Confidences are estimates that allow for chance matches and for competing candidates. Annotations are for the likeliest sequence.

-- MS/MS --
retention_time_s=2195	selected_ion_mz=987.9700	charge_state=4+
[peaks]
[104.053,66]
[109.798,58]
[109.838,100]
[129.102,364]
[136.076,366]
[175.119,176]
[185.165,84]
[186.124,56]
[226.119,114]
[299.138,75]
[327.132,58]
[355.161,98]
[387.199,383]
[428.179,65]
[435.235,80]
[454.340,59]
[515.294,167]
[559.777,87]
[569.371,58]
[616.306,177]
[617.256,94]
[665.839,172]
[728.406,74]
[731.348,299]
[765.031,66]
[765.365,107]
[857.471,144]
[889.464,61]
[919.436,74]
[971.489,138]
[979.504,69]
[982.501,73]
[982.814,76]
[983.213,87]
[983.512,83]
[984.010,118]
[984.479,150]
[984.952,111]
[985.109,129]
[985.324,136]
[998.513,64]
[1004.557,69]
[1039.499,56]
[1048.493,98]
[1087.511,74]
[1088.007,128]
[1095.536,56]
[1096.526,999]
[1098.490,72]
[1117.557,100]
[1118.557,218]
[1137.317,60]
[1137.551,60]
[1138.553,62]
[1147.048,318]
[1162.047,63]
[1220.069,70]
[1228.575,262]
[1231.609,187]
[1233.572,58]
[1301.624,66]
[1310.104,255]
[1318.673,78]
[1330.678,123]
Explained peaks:
mz,ion
104.053,imm(M)
136.076,imm(Y)
175.119,y1
185.165,a2
226.119,internal PQ
299.138,internal YY-CO
327.132,internal YY
355.161,internal PQE
387.199,y3
454.340,b4
515.294,y4
559.777,y9++
569.371,b5
616.306,b11++
617.256,internal PQEFD
665.839,b12++
728.406,y6
731.348,y18+++
765.031,y19+++
765.365,y19+++ M+1
857.471,b8
919.436,y15++
971.489,y8
1087.511,y18-H2O++
1088.007,y18-NH3++
1096.526,y18++
1098.490,y27+++
1117.557,b10
1118.557,y9
1147.048,y19++
1220.069,y20-NH3++
1228.575,y20++
1231.609,b11
1310.104,y21++
1318.673,y11
1330.678,b12
Peptide: VLKLDSSNMENVYYTPQEFDEQSLFNENVKPDR - 0.99
PTMs: none
Chemical formula: C173H262N44O60S
Calculated mass: 3947.8524 Da
Error: -0.4 ppm
Intensity explained: 70%
Bonds covered: 18 of 32
Observed mass: 3947.851 Da

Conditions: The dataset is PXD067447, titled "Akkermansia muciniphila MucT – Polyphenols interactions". Sampled organism(s): Akkermansia muciniphila ATCC BAA-835. Sample conditions: strain: MucT (ATCC BAA-835); material: cells; medium: basal medium; treatment: vehicle control; time: 12 h. The proteins underwent trypsin digestion. Peptides were fragmented with HCD and the spectra were recorded on Orbitrap Exploris 480.